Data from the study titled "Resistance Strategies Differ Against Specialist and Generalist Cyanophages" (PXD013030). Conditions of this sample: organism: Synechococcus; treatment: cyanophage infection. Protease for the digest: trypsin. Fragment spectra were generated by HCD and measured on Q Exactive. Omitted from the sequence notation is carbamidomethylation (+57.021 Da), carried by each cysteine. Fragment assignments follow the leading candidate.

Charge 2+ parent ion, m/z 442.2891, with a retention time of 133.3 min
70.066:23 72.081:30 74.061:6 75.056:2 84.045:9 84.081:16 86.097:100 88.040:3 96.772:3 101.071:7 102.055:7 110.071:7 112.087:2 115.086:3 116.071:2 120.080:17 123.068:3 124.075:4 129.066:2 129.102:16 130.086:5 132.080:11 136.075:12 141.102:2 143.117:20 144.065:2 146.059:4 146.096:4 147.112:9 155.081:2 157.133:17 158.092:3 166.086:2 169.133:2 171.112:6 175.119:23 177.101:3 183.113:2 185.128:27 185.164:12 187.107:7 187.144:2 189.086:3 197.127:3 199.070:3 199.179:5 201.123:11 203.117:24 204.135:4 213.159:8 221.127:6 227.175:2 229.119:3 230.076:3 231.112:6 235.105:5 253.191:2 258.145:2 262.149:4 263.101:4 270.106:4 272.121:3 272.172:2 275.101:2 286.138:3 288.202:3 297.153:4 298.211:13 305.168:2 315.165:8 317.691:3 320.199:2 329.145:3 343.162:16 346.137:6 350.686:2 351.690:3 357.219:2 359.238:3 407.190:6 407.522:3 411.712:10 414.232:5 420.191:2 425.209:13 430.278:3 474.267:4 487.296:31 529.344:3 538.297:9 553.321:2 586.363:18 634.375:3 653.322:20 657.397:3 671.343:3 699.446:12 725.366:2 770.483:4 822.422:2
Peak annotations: Imm-L/I at 86.10 | y5 at 487.30 | Imm-V at 72.08 | b2 at 185.13 | y1 at 175.12 | y6 at 586.36 | a2 at 157.13 | b3 at 298.21 | y7 at 699.45 | y8 at 770.48 | y4 at 430.28 | y1-NH3 at 158.09 | Imm-R-NH3 at 112.09
Rank 1: LALVGGVVR (almost certain, 99%)
PTMs: none; Molecular formula: C40H74N12O10; Monoisotopic mass: 882.5651 Da; Mass error: -1.6 ppm; Bond coverage: 6 of 8; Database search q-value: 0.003; Measured neutral mass: 882.564 Da